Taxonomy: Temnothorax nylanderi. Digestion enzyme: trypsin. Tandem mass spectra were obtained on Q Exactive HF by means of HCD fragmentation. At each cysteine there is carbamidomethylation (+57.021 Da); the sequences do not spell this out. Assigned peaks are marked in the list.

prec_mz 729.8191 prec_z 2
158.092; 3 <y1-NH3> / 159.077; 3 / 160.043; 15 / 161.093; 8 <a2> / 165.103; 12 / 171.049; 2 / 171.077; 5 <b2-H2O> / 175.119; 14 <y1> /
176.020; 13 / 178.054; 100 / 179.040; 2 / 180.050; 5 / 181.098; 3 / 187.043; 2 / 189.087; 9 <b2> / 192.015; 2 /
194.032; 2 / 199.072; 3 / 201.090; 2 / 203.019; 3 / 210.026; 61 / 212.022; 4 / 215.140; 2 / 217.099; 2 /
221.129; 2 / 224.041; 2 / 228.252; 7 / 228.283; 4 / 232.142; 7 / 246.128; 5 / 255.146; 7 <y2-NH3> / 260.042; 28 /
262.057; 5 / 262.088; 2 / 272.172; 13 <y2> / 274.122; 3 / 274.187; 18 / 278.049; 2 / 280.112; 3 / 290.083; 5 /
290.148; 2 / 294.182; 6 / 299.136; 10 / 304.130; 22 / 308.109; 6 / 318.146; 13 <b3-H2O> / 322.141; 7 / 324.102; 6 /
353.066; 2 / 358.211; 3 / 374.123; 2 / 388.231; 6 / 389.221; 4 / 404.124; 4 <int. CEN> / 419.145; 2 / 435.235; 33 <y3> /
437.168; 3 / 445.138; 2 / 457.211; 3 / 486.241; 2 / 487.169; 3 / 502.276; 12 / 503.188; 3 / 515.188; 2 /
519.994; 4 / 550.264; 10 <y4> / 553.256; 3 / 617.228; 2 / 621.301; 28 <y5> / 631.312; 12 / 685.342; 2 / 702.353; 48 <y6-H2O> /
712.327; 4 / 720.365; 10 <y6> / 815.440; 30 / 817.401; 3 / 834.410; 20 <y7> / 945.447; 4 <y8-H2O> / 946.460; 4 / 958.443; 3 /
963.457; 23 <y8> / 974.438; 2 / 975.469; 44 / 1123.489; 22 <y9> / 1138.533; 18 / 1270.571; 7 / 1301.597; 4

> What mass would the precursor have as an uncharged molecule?
With 1.00728 as the proton mass, (m/z − 1.00728) × 2 = 1457.624 Da.

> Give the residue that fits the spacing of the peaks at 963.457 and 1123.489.
Gap of 160.032 observed, consistent with residue mass 160.031 for cysteine (C) with carbamidomethylation.

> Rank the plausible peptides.
STFCENVADYPR
Assignment confidence: near certain, 99%

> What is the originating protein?
Protein spaetzle (DBV15_03948, A0A4S2JAS5, Temnothorax longispinosus), residues 172 to 183.

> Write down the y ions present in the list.
y1, y2, y3, y4, y5, y6, y7, y8 and y9.

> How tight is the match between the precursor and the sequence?
The error is -0.6 ppm relative to the theoretical m/z of 729.8195.

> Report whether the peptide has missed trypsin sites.
No missed cleavages.